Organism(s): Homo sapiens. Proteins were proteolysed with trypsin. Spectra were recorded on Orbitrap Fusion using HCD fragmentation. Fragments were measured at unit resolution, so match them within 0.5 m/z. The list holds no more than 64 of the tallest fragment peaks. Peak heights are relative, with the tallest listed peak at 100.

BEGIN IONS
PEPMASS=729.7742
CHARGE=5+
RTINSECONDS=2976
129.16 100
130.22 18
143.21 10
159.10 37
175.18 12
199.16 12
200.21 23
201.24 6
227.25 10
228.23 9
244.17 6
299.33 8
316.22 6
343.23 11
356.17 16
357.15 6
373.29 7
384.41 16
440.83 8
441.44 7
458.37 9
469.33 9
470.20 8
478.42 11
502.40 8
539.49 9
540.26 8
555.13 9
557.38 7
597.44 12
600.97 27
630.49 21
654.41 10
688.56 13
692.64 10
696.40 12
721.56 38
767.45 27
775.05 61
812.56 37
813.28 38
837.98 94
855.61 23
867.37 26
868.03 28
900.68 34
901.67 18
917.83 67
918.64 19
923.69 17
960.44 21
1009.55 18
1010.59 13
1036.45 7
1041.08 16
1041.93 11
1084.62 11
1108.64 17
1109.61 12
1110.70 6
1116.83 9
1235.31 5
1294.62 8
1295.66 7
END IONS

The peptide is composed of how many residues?
Number of residues: 31.

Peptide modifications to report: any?
Negative.

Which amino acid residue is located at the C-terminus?
The residue is arginine (R).

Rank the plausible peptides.
VAKPEELQWELGGHRDPSPSHWVEIHQEVVR - confident, 99%

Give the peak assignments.
a2 at 143.21; imm W at 159.10; y1 at 175.18; b3 at 299.33; y3-NH3 at 356.17; y3 at 373.29; b7++ or y6++ at 384.41; y7++ at 440.83; y4 at 502.40; y9++ at 555.13; y15+++ at 600.97; y5 at 630.49; b6 at 654.41; y6 or b7 at 767.45; y20+++ at 775.05; y21+++ at 812.56; y22+++ at 855.61; y15++ at 900.68; y23+++ at 917.83; b16++ at 923.69; y24+++ or b25+++ at 960.44; y8 at 1009.55; y8 iso1 at 1010.59; y17++ at 1036.45; y26+++ at 1041.08; y9 at 1108.64; y9 iso1 at 1109.61; y10 at 1294.62; y10 iso1 at 1295.66

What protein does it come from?
Rho guanine nucleotide exchange factor 40 (ARHGEF40, Q8TER5), residues 652 to 682.